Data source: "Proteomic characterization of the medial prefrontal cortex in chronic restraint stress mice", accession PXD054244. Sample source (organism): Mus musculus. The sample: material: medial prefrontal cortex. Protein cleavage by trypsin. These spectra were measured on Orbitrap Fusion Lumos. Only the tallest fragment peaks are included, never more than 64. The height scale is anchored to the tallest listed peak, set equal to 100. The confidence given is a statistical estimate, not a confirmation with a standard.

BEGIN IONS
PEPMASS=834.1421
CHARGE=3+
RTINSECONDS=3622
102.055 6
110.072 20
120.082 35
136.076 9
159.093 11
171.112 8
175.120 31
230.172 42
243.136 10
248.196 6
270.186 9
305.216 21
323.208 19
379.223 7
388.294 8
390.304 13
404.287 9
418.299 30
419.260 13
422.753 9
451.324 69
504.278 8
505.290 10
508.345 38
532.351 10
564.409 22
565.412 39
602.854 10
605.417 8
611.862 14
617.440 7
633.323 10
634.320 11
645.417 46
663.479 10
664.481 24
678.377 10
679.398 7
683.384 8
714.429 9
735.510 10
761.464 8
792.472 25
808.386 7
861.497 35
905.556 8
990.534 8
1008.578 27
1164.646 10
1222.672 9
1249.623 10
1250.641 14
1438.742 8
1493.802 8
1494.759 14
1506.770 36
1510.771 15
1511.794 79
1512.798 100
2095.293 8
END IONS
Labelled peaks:
ion	m/z
y1	451.324
y2	508.345
y3++	323.208
y4	792.472
y5	905.556
b1	419.260
b2	532.351
b3	645.417
b5	861.497
b6	1008.578
a3	617.440
imm E	102.055
imm H	110.072
imm F	120.082
whole tag	305.216
Sequence: [TMTpro]-NILSEFITIEMLFHGK[TMTpro]
Probability: 0.90
Calculated mass: 2499.4056 Da
Bonds covered: 10 of 15
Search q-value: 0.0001
Taxon: Mus musculus
Residues the ladder does not order: S4-E5, I7-M11